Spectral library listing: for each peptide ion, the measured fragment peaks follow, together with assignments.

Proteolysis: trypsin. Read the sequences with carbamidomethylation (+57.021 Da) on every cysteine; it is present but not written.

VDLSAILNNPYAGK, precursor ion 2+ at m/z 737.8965
[201.116, 42]
[204.128, 48]
[254.145, 47]
[286.137, 59]
[298.135, 159]
[298.210, 42] [internal AIL]
[327.160, 43]
[328.185, 80] [b3]
[329.186, 131]
[340.230, 60]
[355.158, 238]
[369.170, 79]
[373.167, 132]
[385.237, 128]
[387.183, 98] [internal DLSA]
[397.204, 225] [b4-H2O]
[415.213, 341] [b4]
[424.226, 65]
[450.232, 69]
[458.258, 100] [a5]
[468.241, 343] [b5-H2O]
[473.269, 42]
[484.313, 45]
[486.249, 593] [b5]
[495.773, 52]
[500.267, 107]
[535.281, 757] [y5]
[552.309, 47]
[565.790, 76] [y11-NH3++]
[567.341, 59]
[571.337, 170] [a6]
[581.330, 59] [b6-H2O]
[592.283, 66]
[599.314, 75]
[599.333, 474] [b6]
[601.337, 123]
[602.293, 42]
[613.258, 43]
[613.346, 55]
[630.844, 119] [y12++]
[649.328, 423] [y6]
[672.369, 47]
[673.328, 130]
[678.338, 56]
[694.309, 48]
[700.827, 49]
[712.416, 119] [b7]
[729.895, 87]
[763.370, 865] [y7]
[769.398, 59]
[774.329, 70]
[826.473, 44] [b8]
[827.450, 49]
[871.459, 53]
[876.452, 999] [y8]
[923.481, 53] [b9-NH3]
[989.544, 153] [y9]
[990.541, 166] [y9 iso1]
[1060.568, 200] [y10]
[1061.581, 255]
[1147.601, 92] [y11]
[1243.672, 107] [y12-NH3]
[1421.577, 116]
[1473.778, 267]
Certainty: very strong, 99%

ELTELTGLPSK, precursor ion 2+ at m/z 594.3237
[215.134, 150] [a2]
[216.149, 38]
[225.117, 38]
[231.092, 52]
[282.140, 38]
[308.152, 72]
[310.144, 36]
[315.144, 36]
[326.168, 92] [b3-H2O]
[331.194, 523] [y3]
[344.180, 163] [b3]
[383.167, 37]
[427.217, 69]
[430.210, 43]
[437.185, 40]
[437.197, 133]
[451.716, 53]
[455.207, 117] [b4-H2O]
[464.255, 48] [y9-H2O++]
[473.211, 42] [b4]
[501.299, 370] [y5]
[519.790, 57]
[533.293, 45]
[541.307, 197]
[541.974, 157]
[547.257, 67]
[548.249, 42]
[550.286, 58]
[567.284, 43]
[568.292, 116] [b5-H2O]
[568.318, 54]
[576.314, 41]
[581.064, 39]
[584.330, 37] [y6-H2O]
[584.740, 88]
[585.314, 42] [p-H2O++]
[586.306, 74] [b5]
[590.269, 39]
[596.378, 88]
[597.317, 44]
[602.344, 999] [y6]
[626.821, 96]
[632.355, 49]
[640.242, 39]
[648.302, 55]
[648.324, 61]
[650.330, 104]
[669.332, 68] [b6-H2O]
[697.421, 49] [y7-H2O]
[708.354, 61]
[715.428, 541] [y7]
[715.450, 92]
[725.915, 60]
[726.353, 92] [b7-H2O]
[788.400, 40]
[826.468, 43] [y8-H2O]
[839.444, 57] [b8-H2O]
[844.448, 48]
[844.476, 434] [y8]
[903.472, 128]
[945.518, 671] [y9]
[1003.539, 84]
[1073.574, 57]
[1187.485, 318]
Certainty: very strong, 99%

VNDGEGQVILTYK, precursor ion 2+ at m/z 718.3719
[214.049, 38]
[214.112, 45]
[247.098, 30]
[268.101, 30]
[285.129, 46]
[287.094, 49] [internal NDG]
[302.095, 46] [internal DGE]
[310.170, 87]
[310.179, 73] [y2]
[329.140, 144] [b3]
[351.134, 41]
[369.139, 80] [b4-NH3]
[386.163, 60] [b4]
[388.143, 44]
[399.109, 91]
[411.220, 572] [y3]
[416.137, 143] [internal NDGE]
[418.173, 32]
[453.157, 58]
[470.185, 75]
[480.167, 36]
[487.208, 110] [a5]
[494.176, 42]
[497.172, 82]
[515.203, 201] [b5]
[516.214, 33]
[524.302, 461] [y4]
[525.286, 36]
[537.185, 34]
[554.219, 30] [b6-H2O]
[555.200, 49] [b6-NH3]
[572.225, 62] [b6]
[586.239, 59]
[589.254, 44]
[637.389, 346] [y5]
[659.832, 47] [y12-H2O++]
[665.251, 37]
[666.241, 47]
[682.260, 84]
[700.287, 79] [b7]
[700.853, 84]
[709.337, 31]
[736.455, 324] [y6]
[771.367, 122]
[782.357, 31]
[799.355, 115] [b8]
[864.515, 100] [y7]
[895.423, 39] [b9-NH3]
[904.507, 63] [y8-NH3]
[912.432, 41] [b9]
[913.452, 35]
[921.534, 459] [y8]
[922.569, 30]
[926.454, 36]
[1107.596, 86] [y10]
[1108.630, 71]
[1151.569, 41]
[1222.627, 215] [y11]
[1222.645, 71]
[1318.657, 100] [y12-H2O]
[1336.668, 231] [y12]
[1397.704, 47]
[1417.716, 520]
[1435.732, 999] [p]
Certainty: strong, 90%
Also possible: VNDGEGQVLLTYK | very weak, 5%